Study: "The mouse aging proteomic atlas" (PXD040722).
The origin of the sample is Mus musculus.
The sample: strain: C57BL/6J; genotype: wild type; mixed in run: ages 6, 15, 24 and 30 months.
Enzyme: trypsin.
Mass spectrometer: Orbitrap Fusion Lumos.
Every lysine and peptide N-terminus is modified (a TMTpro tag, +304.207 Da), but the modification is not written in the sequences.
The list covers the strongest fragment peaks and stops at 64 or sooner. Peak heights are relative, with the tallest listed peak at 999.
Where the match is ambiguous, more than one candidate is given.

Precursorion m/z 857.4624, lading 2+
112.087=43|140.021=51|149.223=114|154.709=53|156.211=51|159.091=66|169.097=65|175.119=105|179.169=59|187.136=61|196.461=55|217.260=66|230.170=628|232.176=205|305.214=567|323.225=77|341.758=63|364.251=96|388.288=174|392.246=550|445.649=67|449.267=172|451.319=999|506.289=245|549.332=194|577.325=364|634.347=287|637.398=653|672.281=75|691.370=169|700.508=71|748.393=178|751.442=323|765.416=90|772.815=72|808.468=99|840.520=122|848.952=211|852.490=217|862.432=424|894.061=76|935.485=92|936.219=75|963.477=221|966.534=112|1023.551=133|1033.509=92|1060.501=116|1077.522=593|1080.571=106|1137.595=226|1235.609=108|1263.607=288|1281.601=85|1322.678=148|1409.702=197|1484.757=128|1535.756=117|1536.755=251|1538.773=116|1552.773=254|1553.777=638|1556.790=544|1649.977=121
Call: SGGAGGGNTNWK
Confidence: 99%
Could also be: none close
Monoisotopic mass: 1712.9091 Da
Precursor error: +0.7 ppm
Observed mass: 1712.910 Da
Order not fixed by the main ion series: none
Fragment ions: 159.091 [imm. W] | 305.214 [cleaved tag] | 364.251 [a(1)] | 392.246 [b(1)] | 449.267 [b(2)] | 451.319 [y(1)] | 506.289 [b(3)] | 549.332 [a(4)] | 577.325 [b(4)] | 634.347 [b(5)] | 637.398 [y(2)] | 691.370 [b(6)] | 748.393 [b(7)] | 751.442 [y(3)] | 848.952 [prec-NH3(2+)] | 852.490 [y(4)] | 862.432 [b(8)] | 935.485 [a(9)] | 963.477 [b(9)] | 966.534 [y(5)] | 1023.551 [y(6)] | 1060.501 [b(10)-NH3] | 1077.522 [b(10)] | 1080.571 [y(7)] | 1137.595 [y(8)] | 1235.609 [a(11)] | 1263.607 [b(11)] | 1322.678 [y(11)]